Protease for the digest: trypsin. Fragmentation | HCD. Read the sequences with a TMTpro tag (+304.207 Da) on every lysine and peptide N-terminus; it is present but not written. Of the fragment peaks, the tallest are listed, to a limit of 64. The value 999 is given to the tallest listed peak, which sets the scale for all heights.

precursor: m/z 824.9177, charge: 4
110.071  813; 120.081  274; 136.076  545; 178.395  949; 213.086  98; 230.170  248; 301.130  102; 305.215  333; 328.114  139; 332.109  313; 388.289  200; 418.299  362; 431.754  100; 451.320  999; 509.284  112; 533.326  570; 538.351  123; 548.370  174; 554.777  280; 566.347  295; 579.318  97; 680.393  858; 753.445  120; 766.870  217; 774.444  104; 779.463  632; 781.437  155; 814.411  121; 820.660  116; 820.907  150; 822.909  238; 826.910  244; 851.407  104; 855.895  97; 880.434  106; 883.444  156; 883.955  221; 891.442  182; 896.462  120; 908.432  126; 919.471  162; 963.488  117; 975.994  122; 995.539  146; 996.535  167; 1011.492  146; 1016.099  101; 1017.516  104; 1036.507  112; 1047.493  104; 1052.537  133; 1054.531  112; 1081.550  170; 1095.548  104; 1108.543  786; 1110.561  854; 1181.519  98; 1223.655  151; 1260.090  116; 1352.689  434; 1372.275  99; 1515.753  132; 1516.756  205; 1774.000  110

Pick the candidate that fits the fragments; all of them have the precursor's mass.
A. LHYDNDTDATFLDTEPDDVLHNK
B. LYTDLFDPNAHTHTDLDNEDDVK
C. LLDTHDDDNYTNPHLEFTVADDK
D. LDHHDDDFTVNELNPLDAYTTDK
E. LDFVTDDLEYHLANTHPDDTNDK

The peptide is LDFVTDDLEYHLANTHPDDTNDK (E). In terms of matched b and y ions, the counts are 2 for A, 2 for B, 3 for C, 4 for D and 21 for E.

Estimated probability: 0.90
Explained peaks: 110.071 [imm H] | 120.081 [imm F] | 136.076 [imm Y] | 213.086 [int. PD] | 301.130 [int. YH] | 305.215 [cleaved tag] | 328.114 [int. PDD] | 332.109 [int. TDD] | 418.299 [b1] | 451.320 [y1] | 533.326 [b2] | 554.777 [y7++] | 566.347 [y2] | 680.393 [b3] | 779.463 [b4] | 781.437 [y4] | 820.660 [p-NH3++++] | 820.907 [p-NH3++++ isotope] | 822.909 [y12++] | 826.910 [b11++] | 883.444 [b12++] | 891.442 [y13++] | 896.462 [y5] | 975.994 [b14++] | 995.539 [b6] | 996.535 [b6 isotope] | 1011.492 [y6] | 1017.516 [b15-H2O++] | 1108.543 [y7] | 1110.561 [b7] | 1223.655 [b8] | 1352.689 [b9] | 1515.753 [b10] | 1516.756 [b10 isotope]